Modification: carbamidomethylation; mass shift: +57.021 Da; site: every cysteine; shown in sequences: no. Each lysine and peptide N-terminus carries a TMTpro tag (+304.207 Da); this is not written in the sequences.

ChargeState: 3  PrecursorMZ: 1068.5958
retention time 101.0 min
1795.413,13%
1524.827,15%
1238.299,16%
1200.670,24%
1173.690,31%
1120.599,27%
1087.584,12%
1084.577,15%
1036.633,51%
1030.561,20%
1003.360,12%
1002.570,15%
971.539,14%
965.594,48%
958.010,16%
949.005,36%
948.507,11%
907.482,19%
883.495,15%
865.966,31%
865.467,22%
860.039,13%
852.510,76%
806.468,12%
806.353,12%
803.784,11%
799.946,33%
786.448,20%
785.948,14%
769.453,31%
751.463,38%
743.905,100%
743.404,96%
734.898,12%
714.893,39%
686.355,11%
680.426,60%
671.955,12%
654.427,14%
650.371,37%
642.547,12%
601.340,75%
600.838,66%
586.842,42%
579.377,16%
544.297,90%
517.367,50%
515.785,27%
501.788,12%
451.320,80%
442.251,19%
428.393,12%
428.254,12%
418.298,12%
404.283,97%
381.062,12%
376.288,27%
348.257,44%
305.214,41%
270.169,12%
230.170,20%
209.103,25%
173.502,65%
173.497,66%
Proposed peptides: {"VIHDNFGIVEGLMTTVHAITATQK": "secure"}
Formula: C131[13C]14H237N33[15N]4O41S
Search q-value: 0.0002
Neutral mass: 3202.766 Da
Order taken from the database: T14-V16
Ion assignments:
- int HA, 209.103
- tag ion, 305.214
- a1+, 376.288
- b1+, 404.283
- b5++, 442.251
- y1+, 451.320
- b6++, 515.785
- b2+, 517.367
- b7++, 544.297
- y2+, 579.377
- b8++, 600.838
- b8++ 13C, 601.340
- b9++, 650.371
- b3+, 654.427
- y3+, 680.426
- b10++, 714.893
- b11-NH3++, 734.898
- b11++, 743.404
- b11++ 13C, 743.905
- y4+, 751.463
- b4+, 769.453
- b12++, 799.946
- y5+, 852.510
- b13++, 865.467
- b13++ 13C, 865.966
- b5+, 883.495
- b14-NH3++, 907.482
- b15-NH3++, 958.010
- y6+, 965.594
- a6+, 1002.570
- b6+, 1030.561
- y7+, 1036.633
- b17++, 1084.577
- b7+, 1087.584
- y8+, 1173.690
- b8+, 1200.670

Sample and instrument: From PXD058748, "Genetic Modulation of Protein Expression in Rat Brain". organism=Rattus norvegicus. Protein cleavage by trypsin. Fragmentation by HCD; spectra measured on Orbitrap Fusion.